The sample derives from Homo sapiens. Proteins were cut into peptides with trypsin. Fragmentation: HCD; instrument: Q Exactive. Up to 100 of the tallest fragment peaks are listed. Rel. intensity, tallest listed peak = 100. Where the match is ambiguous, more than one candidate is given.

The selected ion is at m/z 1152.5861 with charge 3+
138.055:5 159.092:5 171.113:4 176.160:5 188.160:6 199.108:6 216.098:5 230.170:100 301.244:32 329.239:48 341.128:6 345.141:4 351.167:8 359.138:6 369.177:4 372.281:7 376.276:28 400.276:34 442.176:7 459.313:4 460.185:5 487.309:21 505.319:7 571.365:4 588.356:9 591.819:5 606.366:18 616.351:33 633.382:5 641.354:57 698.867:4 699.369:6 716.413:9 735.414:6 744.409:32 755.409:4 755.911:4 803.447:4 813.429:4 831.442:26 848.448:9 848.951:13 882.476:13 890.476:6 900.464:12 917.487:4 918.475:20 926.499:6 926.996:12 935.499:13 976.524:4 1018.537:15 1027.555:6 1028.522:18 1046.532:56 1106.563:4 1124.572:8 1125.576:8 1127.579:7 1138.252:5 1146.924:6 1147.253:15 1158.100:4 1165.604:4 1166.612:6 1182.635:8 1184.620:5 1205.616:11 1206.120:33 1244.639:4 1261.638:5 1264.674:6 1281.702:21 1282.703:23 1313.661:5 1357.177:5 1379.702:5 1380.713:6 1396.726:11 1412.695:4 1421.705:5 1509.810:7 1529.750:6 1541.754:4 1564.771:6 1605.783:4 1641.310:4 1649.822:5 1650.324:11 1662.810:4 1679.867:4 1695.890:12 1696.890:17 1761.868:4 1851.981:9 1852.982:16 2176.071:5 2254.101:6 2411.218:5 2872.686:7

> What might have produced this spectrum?
1. (tmt)-VASEQSSQPTC(cam)TVGVWIDVGSRFETEK(tmt)	99%

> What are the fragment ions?
tag ion at 230.17, y9²⁺ at 641.35, b8 at 1046.53, b1 at 329.24, b2 at 400.28, b4 at 616.35, a1 at 301.24, b5 at 744.41, y1 at 376.28, b6 at 831.44, y9+i at 1282.70, b3 at 487.31, y9 at 1281.70, b7 at 918.48, b8-H2O at 1028.52, y3 at 606.37, y12+i at 1696.89, y14+i at 1852.98, a8 at 1018.54, precursor-NH3³⁺+i at 1147.25, y12²⁺+i at 848.95, y5 at 882.48, b7-H2O at 900.46, y14²⁺+i at 927.00, y12 at 1695.89, y10 at 1396.73, y19²⁺ at 1205.62, y14 at 1851.98, y3-H2O at 588.36, y12²⁺ at 848.45, a5 at 716.41, y8 at 1182.64, b9-H2O at 1125.58, y2 at 505.32, y11 at 1509.81, a2 at 372.28, int PTC(cam) at 359.14, int PTC(cam)-H2O at 341.13, int PT at 199.11, a7 at 890.48, y8-NH3+i at 1166.61, y4 at 735.41, precursor-NH3³⁺ at 1146.92, y14²⁺ at 926.50, y10-NH3+i at 1380.71, y9-NH3 at 1264.67, y10²⁺+i at 699.37, Imm-W at 159.09, int PTC(cam)T at 460.19, y8²⁺ at 591.82, y10-NH3 at 1379.70, int QS at 216.10, y8-NH3 at 1165.60, y17²⁺ at 1106.56, y10²⁺ at 698.87, b6-H2O at 813.43, y14-H2O²⁺ at 917.49, a3 at 459.31, a6 at 803.45, y11²⁺+i at 755.91, b10 at 1244.64, int SEQ at 345.14, y11²⁺ at 755.41, int PT-CO at 171.11

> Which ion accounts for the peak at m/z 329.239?
m/z 329.239 = b1; the first residue (V), charge 1+.

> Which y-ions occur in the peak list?
y1, y2, y3, y4, y5, y8, y9, y10, y11, y12, y14, y17 and y19.

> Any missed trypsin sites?
1 missed, following R22.